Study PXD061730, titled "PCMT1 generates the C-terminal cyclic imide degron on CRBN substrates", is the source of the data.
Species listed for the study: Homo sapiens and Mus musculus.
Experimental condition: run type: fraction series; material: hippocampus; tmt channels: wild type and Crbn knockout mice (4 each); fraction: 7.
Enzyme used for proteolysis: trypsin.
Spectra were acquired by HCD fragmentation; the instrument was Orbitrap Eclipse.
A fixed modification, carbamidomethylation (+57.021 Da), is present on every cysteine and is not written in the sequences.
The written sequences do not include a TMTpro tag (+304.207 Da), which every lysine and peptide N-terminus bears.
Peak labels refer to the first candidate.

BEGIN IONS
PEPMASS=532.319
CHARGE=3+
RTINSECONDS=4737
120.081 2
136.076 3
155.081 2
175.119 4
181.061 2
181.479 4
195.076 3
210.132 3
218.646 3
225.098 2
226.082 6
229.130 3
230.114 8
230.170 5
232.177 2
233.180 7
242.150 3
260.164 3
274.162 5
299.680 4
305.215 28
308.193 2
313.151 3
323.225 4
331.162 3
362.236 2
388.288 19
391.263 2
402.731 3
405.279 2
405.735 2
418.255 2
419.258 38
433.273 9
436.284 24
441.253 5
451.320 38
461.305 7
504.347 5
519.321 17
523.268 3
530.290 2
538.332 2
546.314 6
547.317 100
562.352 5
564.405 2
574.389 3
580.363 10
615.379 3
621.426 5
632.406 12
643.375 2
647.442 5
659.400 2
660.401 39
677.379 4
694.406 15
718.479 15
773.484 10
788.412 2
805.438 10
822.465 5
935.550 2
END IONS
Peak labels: y1 +K at 451.320, y2 +E at 580.363, y3 +N at 694.406, y4 +Q at 822.465, y5 +L at 935.550, b1 +N at 419.258, b2 +Q at 547.317, b3 +I at 660.401, b4 +L at 773.484, y2-H2O at 562.352, y3-NH3 at 677.379, y4-NH3 at 805.438, y4-H2O^2+ at 402.731, b2-NH3 at 530.290, b3-NH3 at 643.375, a1 at 391.263, a2 at 519.321, a3 at 632.406, internal QI at 242.150, whole tag at 305.215
Call: NQILQNEK
Confidence in the match: 0.99
Monoisotopic mass: 1593.9336 Da; Backbone bonds with an ion: 7 of 7; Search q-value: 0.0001